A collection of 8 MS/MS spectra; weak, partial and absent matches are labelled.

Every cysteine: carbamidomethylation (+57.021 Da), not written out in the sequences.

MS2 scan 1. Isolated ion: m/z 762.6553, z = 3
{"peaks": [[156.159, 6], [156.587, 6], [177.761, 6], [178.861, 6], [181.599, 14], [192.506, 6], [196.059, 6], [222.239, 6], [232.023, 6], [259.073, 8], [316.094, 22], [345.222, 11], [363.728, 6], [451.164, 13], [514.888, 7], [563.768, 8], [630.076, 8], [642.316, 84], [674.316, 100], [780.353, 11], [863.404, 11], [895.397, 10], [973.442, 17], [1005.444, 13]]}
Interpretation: EM(ox)GYTEPDPRDDLSGM(ox)DVAR
Confidence in the match: strong
Mods: oxidation on M2 and oxidation on M16 | Molecular formula: C92H144N26O38S2 | Monoisotopic mass: 2284.9576 Da | Bonds covered: 5 of 19 | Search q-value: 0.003 | Neutral mass: 2284.944 Da | Order not shown by the fragments: E1-M2, G3-Y4, T5-E6, P7-D8, P9-D17, V18-R20
Annotated peaks:
m/z 674.316: y12++
m/z 642.316: y12-CH4SO++
m/z 316.094: b3-H2O+
m/z 973.442: y18-CH4SO++
m/z 1005.444: y18++
m/z 780.353: y14++
m/z 345.222: y3+
m/z 863.404: y16-CH4SO++
m/z 895.397: y16++
m/z 259.073: b2-H2O+

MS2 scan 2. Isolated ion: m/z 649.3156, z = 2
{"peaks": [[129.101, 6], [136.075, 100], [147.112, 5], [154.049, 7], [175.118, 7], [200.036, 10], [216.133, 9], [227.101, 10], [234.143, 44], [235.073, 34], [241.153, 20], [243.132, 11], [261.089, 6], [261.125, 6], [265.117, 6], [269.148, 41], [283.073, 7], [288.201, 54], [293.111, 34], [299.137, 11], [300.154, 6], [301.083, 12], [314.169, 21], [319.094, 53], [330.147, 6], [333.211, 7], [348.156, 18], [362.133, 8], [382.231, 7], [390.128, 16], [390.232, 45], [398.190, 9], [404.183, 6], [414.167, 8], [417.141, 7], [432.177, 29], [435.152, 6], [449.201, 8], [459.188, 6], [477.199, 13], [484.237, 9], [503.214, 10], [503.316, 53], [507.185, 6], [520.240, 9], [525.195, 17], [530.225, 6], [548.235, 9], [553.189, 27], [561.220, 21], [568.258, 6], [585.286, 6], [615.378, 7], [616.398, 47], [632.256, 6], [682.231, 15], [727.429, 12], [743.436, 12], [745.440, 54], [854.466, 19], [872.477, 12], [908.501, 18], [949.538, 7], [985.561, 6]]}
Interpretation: (pyro)-QDYYEILGVSK
Confidence in the match: very strong
Mods: cyclisation to pyroglutamate on the N-terminus | Molecular formula: C60H88N12O20 | Monoisotopic mass: 1296.6238 Da | Bonds covered: 8 of 10 | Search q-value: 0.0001 | Neutral mass: 1296.617 Da | Order not shown by the fragments: Q1-Y3
Annotated peaks:
m/z 136.075: imm(Y)
m/z 745.440: y7+
m/z 503.316: y5+
m/z 616.398: y6+
m/z 390.232: y4+
m/z 234.143: y2+
m/z 293.111: internal YE
m/z 553.189: b4+
m/z 908.501: y8+
m/z 525.195: a4+
m/z 390.128: b3+
m/z 682.231: b5+
m/z 727.429: y7-H2O+
m/z 243.132: internal EI
m/z 216.133: y2-H2O+
m/z 362.133: a3+
m/z 333.211: y3+
m/z 129.101: y1-H2O+
m/z 265.117: internal YE-CO
m/z 585.286: y10-NH3++
m/z 147.112: y1+

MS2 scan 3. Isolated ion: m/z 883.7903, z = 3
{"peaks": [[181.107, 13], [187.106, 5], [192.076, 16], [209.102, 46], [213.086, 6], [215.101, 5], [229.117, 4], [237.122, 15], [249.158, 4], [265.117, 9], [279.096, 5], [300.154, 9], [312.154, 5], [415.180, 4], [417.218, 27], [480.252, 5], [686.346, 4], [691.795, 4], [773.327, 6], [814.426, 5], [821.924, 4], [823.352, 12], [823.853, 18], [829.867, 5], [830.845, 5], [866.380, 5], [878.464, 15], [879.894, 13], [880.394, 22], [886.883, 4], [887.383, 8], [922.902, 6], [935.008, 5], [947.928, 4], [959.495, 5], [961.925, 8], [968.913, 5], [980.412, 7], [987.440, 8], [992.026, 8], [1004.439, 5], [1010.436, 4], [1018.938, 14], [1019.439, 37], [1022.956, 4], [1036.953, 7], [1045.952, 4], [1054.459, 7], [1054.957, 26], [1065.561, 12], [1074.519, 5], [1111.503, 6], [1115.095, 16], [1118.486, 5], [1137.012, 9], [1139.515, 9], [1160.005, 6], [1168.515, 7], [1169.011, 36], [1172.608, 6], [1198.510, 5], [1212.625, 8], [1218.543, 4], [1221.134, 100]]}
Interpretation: AHPDVFNILLQVLDDGRLTDGQGR
Confidence in the match: strong
Mods: none | Molecular formula: C115H185N35O37 | Monoisotopic mass: 2648.3671 Da | Bonds covered: 11 of 23 | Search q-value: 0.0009 | Neutral mass: 2648.349 Da | Order not shown by the fragments: A1-H2, L10-D14, G16-D20, G21-R24
Annotated peaks:
m/z 1221.134: y22++
m/z 209.102: b2+
m/z 417.218: y4+
m/z 1115.095: y20++
m/z 878.464: y16++
m/z 181.107: a2+
m/z 1065.561: y19++
m/z 1212.625: y22-NH3++
m/z 992.026: y18++
m/z 1172.608: y21++
m/z 935.008: y17++
m/z 959.495: y9+
m/z 312.154: internal PDV
m/z 480.252: y9++
m/z 814.426: y22+++
m/z 1074.519: y10+
m/z 686.346: internal PDVFNI
m/z 821.924: y15++

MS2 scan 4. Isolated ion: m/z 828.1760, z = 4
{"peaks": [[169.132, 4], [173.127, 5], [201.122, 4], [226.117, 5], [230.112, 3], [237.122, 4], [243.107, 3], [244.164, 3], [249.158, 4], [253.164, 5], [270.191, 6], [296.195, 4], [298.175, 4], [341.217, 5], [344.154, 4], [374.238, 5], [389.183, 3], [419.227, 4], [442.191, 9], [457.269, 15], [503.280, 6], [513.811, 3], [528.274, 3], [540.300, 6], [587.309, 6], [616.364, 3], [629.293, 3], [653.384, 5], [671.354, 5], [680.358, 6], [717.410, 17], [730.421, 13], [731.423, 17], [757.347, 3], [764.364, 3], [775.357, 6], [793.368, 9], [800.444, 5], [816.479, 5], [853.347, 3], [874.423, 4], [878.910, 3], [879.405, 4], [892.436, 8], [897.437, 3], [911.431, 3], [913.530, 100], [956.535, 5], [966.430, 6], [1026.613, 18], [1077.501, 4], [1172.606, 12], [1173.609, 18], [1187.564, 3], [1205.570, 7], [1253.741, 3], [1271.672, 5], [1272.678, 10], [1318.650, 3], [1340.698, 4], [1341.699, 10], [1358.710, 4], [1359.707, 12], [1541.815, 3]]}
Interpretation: VAFTGSTEVGQQIM(ox)QYATQNIIPVTLELGGK
Confidence in the match: strong
Mods: oxidation on M14 | Molecular formula: C146H237N37O48S | Monoisotopic mass: 3308.6962 Da | Bonds covered: 13 of 30 | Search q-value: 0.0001 | Neutral mass: 3308.675 Da | Order not shown by the fragments: V1-T4, G5-E8, G10-Q12, M14-Q19, N20-I21, L28-K31
Annotated peaks:
m/z 913.530: y9+
m/z 1026.613: y10+
m/z 717.410: y7+
m/z 457.269: y9++
m/z 1172.606: y21-NH3++
m/z 793.368: b8+
m/z 892.436: b9+
m/z 1205.570: b12+
m/z 775.357: b8-H2O+
m/z 540.300: internal PVTLE
m/z 503.280: y5+
m/z 374.238: y4+
m/z 173.127: internal VT-CO
m/z 341.217: internal NII
m/z 816.479: y8+
m/z 653.384: internal PVTLEL
m/z 874.423: b9-H2O+
m/z 201.122: internal VT
m/z 344.154: internal TQN
m/z 298.175: internal PVT
m/z 419.227: b4+
m/z 1318.650: b13+
m/z 243.107: internal QN
m/z 1187.564: b12-H2O+
m/z 1253.741: y12+
m/z 230.112: internal TQ
m/z 513.811: y10++
m/z 616.364: y6+
m/z 389.183: internal QIM(ox)

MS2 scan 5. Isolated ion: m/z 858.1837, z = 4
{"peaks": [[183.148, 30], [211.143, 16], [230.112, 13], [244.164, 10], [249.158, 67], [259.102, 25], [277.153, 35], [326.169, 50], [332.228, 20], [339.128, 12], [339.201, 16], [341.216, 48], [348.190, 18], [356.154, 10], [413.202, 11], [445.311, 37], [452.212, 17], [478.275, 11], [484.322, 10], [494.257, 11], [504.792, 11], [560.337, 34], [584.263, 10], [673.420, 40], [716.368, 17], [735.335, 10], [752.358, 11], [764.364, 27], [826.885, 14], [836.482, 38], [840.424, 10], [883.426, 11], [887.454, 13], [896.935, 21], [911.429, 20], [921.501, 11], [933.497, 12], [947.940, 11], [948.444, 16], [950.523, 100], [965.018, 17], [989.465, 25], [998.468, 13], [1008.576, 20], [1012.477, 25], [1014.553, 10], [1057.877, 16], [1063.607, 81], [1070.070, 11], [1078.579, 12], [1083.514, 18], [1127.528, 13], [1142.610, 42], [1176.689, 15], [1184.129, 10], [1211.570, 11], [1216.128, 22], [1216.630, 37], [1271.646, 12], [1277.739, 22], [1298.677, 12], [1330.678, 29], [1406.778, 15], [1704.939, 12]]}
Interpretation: SGNPLDSVTQM(ox)GAQVSHGQLETILNYIDIGKK
Confidence in the match: very strong
Mods: oxidation on M11 | Molecular formula: C147H241N41O51S | Monoisotopic mass: 3428.7246 Da | Bonds covered: 21 of 31 | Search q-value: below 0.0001 | Neutral mass: 3428.706 Da | Order not shown by the fragments: S1-N3, L5-D6, S7-V8, T9-Q10, G12-A13, G18-L20, G30-K32
Annotated peaks:
m/z 950.523: y8+
m/z 1063.607: y9+
m/z 249.158: internal YI-CO
m/z 326.169: internal PLD
m/z 341.216: internal ILN
m/z 1142.610: y21++
m/z 673.420: y6+
m/z 836.482: y7+
m/z 1216.630: y22++ M+1
m/z 445.311: y4+
m/z 277.153: internal YI
m/z 560.337: y5+
m/z 183.148: internal PL-CO
m/z 1330.678: y24++
m/z 259.102: b3+
m/z 1012.477: b20++
m/z 1277.739: y11+
m/z 1216.128: y22++
m/z 332.228: y3+
m/z 965.018: y17++
m/z 452.212: b5-NH3+
m/z 1057.877: y29+++
m/z 211.143: internal PL
m/z 1406.778: y12+
m/z 1176.689: y10+
m/z 230.112: internal TQ
m/z 887.454: y24+++
m/z 1271.646: y23-NH3++
m/z 1298.677: y24-CH4SO++
m/z 339.128: b4-NH3+
m/z 1078.579: y19++
m/z 933.497: y8-NH3+
m/z 1704.939: y15+
m/z 1070.070: y19-NH3++
m/z 752.358: b8-H2O+
m/z 921.501: y16++
m/z 413.202: internal PLDS
m/z 1184.129: y22-CH4SO++
m/z 356.154: b4+
m/z 584.263: b6+
m/z 1014.553: y18++

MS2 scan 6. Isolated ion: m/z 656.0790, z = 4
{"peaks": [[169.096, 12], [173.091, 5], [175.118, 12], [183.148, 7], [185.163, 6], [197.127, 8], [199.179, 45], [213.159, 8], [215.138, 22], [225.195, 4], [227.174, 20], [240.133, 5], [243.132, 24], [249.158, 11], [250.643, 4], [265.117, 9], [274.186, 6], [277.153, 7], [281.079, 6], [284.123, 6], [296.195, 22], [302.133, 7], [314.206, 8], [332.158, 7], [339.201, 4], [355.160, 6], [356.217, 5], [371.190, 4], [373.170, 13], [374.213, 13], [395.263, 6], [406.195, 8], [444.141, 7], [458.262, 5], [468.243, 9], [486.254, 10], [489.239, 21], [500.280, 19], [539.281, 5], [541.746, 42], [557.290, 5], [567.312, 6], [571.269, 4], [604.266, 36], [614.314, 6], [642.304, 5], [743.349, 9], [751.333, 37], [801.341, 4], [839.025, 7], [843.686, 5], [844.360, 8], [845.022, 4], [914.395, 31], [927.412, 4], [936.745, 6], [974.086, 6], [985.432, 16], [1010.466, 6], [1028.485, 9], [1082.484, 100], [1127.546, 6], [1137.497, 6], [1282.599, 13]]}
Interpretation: ATEALAGELDGVVITVPAYFDDAQR
Confidence in the match: very strong
Mods: none | Molecular formula: C116H181N29O40 | Monoisotopic mass: 2620.3021 Da | Bonds covered: 18 of 24 | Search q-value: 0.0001 | Neutral mass: 2620.287 Da | Order not shown by the fragments: A1-T2, L9-G11, V13-I14, T15-V16, A23-Q24
Annotated peaks:
m/z 1082.484: y9+
m/z 541.746: y9++
m/z 751.333: y6+
m/z 604.266: y5+
m/z 914.395: y7+
m/z 243.132: internal EL
m/z 215.138: internal IT
m/z 296.195: internal VIT-H2O
m/z 489.239: y4+
m/z 985.432: y8+
m/z 374.213: y3+
m/z 373.170: b4+
m/z 1282.599: y11+
m/z 175.118: y1+
m/z 169.096: internal PA
m/z 486.254: b5+
m/z 743.349: b8+
m/z 468.243: b5-H2O+
m/z 1028.485: b11+
m/z 197.127: internal VP
m/z 213.159: internal VI
m/z 314.206: internal VIT
m/z 302.133: b3+
m/z 332.158: internal PAY
m/z 614.314: b7+
m/z 355.160: b4-H2O+
m/z 1010.466: b11-H2O+
m/z 284.123: b3-H2O+
m/z 185.163: internal VI-CO
m/z 1127.546: b12+
m/z 557.290: b6+
m/z 539.281: b6-H2O+
m/z 173.091: b2+
m/z 458.262: a5+
m/z 371.190: internal LAGE

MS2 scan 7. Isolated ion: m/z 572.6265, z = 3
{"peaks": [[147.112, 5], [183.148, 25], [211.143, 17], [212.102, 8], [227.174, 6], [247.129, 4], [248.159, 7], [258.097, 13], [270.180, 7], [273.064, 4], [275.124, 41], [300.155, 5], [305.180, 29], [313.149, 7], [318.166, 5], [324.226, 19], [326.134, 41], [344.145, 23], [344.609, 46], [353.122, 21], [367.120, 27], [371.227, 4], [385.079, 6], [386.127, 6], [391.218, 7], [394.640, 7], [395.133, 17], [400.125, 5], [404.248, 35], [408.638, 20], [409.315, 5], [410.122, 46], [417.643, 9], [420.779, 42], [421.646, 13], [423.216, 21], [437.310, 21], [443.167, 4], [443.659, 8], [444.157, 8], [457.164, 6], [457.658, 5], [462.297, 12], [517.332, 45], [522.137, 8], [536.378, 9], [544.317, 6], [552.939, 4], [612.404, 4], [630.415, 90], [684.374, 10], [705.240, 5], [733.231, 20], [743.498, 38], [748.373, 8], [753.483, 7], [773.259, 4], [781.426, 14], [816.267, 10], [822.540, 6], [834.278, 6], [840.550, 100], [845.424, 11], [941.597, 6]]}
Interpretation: IGVLTSGGDAPGM(ox)NAAIR
Confidence in the match: weak
Neutral mass: 1714.858 Da
Annotated peaks:
m/z 423.216: y8++
m/z 781.426: y8-CH4SO+
m/z 845.424: y8+
m/z 684.374: y7-CH4SO+
m/z 748.373: y7+
m/z 391.218: y8-CH4SO++
m/z 270.180: b3+
m/z 544.317: y5+

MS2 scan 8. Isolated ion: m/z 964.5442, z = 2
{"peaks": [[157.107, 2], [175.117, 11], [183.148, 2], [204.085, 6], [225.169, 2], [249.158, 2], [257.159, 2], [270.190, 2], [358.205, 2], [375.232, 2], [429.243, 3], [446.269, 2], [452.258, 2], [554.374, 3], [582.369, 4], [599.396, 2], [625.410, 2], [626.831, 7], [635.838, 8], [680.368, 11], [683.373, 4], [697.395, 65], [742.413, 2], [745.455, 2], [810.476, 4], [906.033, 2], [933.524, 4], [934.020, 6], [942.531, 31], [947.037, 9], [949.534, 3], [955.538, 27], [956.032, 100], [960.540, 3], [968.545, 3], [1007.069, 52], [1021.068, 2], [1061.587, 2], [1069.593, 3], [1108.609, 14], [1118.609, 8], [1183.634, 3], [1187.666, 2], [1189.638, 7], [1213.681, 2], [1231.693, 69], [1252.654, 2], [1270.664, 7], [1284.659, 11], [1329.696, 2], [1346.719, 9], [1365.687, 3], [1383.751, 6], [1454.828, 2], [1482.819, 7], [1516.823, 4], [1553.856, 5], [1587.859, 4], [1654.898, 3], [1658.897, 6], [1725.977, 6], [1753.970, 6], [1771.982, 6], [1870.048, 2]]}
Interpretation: RLAAGIDLGTTNSLVATVR
Confidence in the match: very strong
Mods: none | Molecular formula: C82H146N26O27 | Monoisotopic mass: 1927.0851 Da | Bonds covered: 17 of 18 | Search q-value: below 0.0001 | Neutral mass: 1927.074 Da | Order not shown by the fragments: G5-I6
Annotated peaks:
m/z 956.032: precursor-NH3++
m/z 1231.693: y12+
m/z 697.395: b7+
m/z 942.531: y9-H2O+
m/z 955.538: precursor-H2O++
m/z 175.117: y1+
m/z 680.368: b7-NH3+
m/z 1346.719: y13+
m/z 635.838: b13++
m/z 1118.609: y11+
m/z 1270.664: b13+
m/z 626.831: b13-H2O++
m/z 1482.819: b15+
m/z 1771.982: y18+
m/z 1753.970: b18+
m/z 1383.751: b14+
m/z 1658.897: y17+
m/z 1725.977: a18+
m/z 1553.856: b16+
m/z 1516.823: y15+
m/z 1587.859: y16+
m/z 582.369: b6+
m/z 810.476: b8+
m/z 683.373: b14-H2O++
m/z 1654.898: b17+
m/z 968.545: b10+
m/z 960.540: y9+
m/z 1069.593: b11+
m/z 554.374: a6+
m/z 1183.634: b12+
m/z 429.243: y4-NH3+
m/z 446.269: y4+
m/z 358.205: y3-NH3+
m/z 1454.828: a15+
m/z 257.159: y2-NH3+
m/z 1252.654: b13-H2O+
m/z 1213.681: y12-H2O+
m/z 1061.587: y10+
m/z 452.258: b5-NH3+
m/z 270.190: b2+
m/z 375.232: y3+
m/z 157.107: y1-H2O+
m/z 745.455: y7+
m/z 1329.696: y13-NH3+

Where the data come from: Proteolysis: trypsin. The spectra come from Orbitrap Fusion Lumos, and fragmentation was by HCD.